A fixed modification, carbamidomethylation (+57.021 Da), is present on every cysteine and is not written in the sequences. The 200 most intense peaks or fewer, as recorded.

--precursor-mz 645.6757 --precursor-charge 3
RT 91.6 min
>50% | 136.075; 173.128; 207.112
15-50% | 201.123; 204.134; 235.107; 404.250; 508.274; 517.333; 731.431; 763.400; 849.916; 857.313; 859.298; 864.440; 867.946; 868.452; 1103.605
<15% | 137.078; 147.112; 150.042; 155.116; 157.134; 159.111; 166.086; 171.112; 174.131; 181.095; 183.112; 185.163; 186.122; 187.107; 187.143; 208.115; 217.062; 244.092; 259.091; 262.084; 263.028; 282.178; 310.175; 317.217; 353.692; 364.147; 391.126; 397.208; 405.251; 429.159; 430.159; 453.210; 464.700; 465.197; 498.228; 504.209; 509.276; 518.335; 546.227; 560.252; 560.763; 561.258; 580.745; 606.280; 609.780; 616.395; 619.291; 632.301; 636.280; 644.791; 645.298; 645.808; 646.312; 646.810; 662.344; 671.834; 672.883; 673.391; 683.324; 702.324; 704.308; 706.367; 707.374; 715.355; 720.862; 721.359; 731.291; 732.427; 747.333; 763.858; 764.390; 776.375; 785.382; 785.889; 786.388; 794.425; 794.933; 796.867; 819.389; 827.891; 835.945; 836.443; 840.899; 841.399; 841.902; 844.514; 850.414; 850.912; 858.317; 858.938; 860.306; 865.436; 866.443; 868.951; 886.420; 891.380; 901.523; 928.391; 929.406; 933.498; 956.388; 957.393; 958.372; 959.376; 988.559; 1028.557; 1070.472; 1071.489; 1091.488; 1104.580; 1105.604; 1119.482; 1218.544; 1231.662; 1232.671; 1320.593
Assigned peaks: 147.11 [y1 +K], 204.13 [y2 +G], 317.22 [y3 +I], 159.11 [y3++], 404.25 [y4 +S], 517.33 [y5 +I], 616.40 [y6 +V], 731.43 [y7 +D], 844.51 [y8 +L], 901.52 [y9 +G], 988.56 [y10 +S], 1103.61 [y11 +D], 1231.66 [y12 +K], 672.88 [y13++ +L], 794.43 [y15++ +NE], 867.95 [y16++ +M[Oxidation]], 201.12 [b2 +TV], 1091.49 [b10], 186.12 [y2-H2O], 187.11 [y2-NH3], 835.95 [y16-CH4SO++], 858.94 [y16-H2O++], 183.11 [b2-H2O], 173.13 [a2], 391.13 [int. M[Oxidation]NE], 504.21 [int. M[Oxidation]NEL], 174.13 [a2 M+1], 405.25 [y4 M+1], 518.34 [y5 M+1], 673.39 [y13++ M+1], 794.93 [y15++ M+1], 836.44 [y16-CH4SO++ M+1], 868.45 [y16++ M+1], 868.95 [y16++ M+2], 1232.67 [y12 M+1]
Candidate: TVM[Oxidation]NELKDSGLDVISIGK
Assignment confidence: very strong, 99%
Competing matches: none
Theoretical neutral mass: 1934.0030 Da; Explained intensity: 37%; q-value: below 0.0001; From protein: Phosphopentomutase (deoB, A0ABN3ZCT4); Taxon: Bacillus atrophaeus; Measured neutral mass: 1934.005 Da

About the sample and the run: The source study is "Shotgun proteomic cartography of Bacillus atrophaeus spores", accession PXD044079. Source organism: Bacillus atrophaeus ATCC 9372. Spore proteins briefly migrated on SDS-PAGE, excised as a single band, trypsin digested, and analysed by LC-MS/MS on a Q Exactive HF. Proteolysis: trypsin. MS instrument: Q Exactive HF.